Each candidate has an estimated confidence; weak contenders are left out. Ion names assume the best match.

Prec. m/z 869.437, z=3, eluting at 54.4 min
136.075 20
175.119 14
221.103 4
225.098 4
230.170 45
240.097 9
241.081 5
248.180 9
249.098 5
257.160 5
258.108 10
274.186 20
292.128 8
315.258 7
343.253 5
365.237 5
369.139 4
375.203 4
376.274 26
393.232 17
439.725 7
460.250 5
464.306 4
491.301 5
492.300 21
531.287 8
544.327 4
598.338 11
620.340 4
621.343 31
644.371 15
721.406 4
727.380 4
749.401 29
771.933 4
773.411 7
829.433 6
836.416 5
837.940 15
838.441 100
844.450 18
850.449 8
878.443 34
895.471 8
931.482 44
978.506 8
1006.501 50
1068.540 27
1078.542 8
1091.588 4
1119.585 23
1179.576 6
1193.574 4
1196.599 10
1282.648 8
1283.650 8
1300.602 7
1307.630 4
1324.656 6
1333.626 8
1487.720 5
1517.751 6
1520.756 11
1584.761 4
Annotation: {"b6": 1006.501, "whole tag": 230.170, "y9": 931.482, "b5": 878.443, "b3": 621.343, "b4": 749.401, "y10": 1068.540, "b7": 1119.585, "b2": 492.300, "Imm-Y": 136.075, "y2": 274.186, "y8": 844.450, "b1": 393.232, "y6": 644.371, "y1": 175.119, "b10-H2O": 1520.756, "y11": 1196.599, "EQ internal": 258.108, "EQ-H2O internal": 240.097, "YQ internal": 292.128, "a6": 978.506, "b8+i": 1283.650, "y5": 531.287, "a5": 850.449, "b8": 1282.648, "y7": 773.411, "y12": 1324.656, "y11-NH3": 1179.576, "y2-NH3": 257.160, "y13": 1487.720, "a1": 365.237, "y4": 460.250, "a4": 721.406, "y12-NH3": 1307.630, "HS internal": 225.098, "a7": 1091.588, "a2": 464.306}
Match: [+229.1629]-YVEQEQLYQQHSAELAGEVR (confidence 99%)
Mods: a TMT 6/10/11-plex tag on the N-terminus
Share of listed intensity explained: 67%
Source protein: LD18032p (CG17465, Q9VIK7)
Location: 975-994
Taxon: Drosophila melanogaster
Measured neutral mass: 2605.289 Da

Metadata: Organism(s): Drosophila melanogaster. Sample conditions: run type: fraction series; strain: w1118; material: thorax (skeletal muscle), male; mixed conditions: age 1 week and 8 weeks; fraction: 3. Digest: trypsin. Instrument and fragmentation method: Orbitrap Fusion, HCD.